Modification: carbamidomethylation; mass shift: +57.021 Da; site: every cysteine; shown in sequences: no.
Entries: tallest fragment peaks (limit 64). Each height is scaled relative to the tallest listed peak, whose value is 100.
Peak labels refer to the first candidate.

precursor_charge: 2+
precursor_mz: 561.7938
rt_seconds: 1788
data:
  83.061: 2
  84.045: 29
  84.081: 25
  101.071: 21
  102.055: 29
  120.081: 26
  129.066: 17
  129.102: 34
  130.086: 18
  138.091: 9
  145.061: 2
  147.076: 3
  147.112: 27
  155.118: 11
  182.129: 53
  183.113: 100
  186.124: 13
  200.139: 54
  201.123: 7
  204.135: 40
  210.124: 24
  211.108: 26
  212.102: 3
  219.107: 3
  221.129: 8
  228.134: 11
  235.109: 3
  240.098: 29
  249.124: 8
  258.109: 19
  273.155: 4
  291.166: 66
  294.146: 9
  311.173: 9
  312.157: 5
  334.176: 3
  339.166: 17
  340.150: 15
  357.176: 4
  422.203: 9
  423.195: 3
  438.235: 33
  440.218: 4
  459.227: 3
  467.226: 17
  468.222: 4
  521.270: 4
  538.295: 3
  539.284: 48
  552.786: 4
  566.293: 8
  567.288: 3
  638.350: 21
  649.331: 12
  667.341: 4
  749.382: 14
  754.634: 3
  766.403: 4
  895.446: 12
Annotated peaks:
147.112,y1
204.135,y2
291.166,y3
438.235,y4
539.284,y5
638.350,y6
766.403,y7
895.446,y8
228.134,b2
357.176,b3
129.102,y1-H2O
130.086,y1-NH3
186.124,y2-H2O
273.155,y3-H2O
521.270,y5-H2O
749.382,y7-NH3
210.124,b2-H2O
211.108,b2-NH3
339.166,b3-H2O
340.150,b3-NH3
467.226,b4-H2O
566.293,b5-H2O
667.341,b6-H2O
101.071,a1
200.139,a2
552.786,parent-H2O 2+
145.061,int SG
183.113,int VT-H2O
201.123,int VT
221.129,int TF-CO
235.109,int FS
240.098,int EQ-H2O
249.124,int TF
258.109,int EQ
84.045,immonium E-H2O
84.081,immonium K-NH3
102.055,immonium E
120.081,immonium F
Match: QVEQVTFSGK
Confidence: 99%
Mods: none | Chemical formula: C49H79N13O17 | Monoisotopic mass: 1121.5717 Da | Mass error: +1.2 ppm | Bond coverage: 8 of 9 | Protein: Coenzyme A transferase (HYPDE_37498, N0BFE3) | Precursor neutral mass: 1121.573 Da | Stretches of unproven order: Q1-V2

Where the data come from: Origin (species): Hyphomicrobium sp. MC8b. Differential label-free shotgun proteomics of the unsequenced dichloromethane-degrading bacterium Hyphomicrobium sp. MC8b grown with dichloromethane or methanol as sole carbon source (five biological replicates each in the study), searched against a pan-proteome database of 13 Hyphomicrobium genomes. The aim was to identify proteins needed for dichloromethane degradation, notably the DcmA dehalogenase. Cell pellets lysed in LDS buffer with bead beating; short SDS-PAGE, single gel band in-gel trypsin digestion; nanoLC C18 90-min gradient on Q Exactive HF, Top20 data-dependent HCD, label-free quantification. Conditions of this sample: strain: MC8b; material: cells; medium: mineral minimal medium; time: exponential phase; genome: PRJEB40967. Protein cleavage by trypsin. Instrument for these spectra: Q Exactive HF.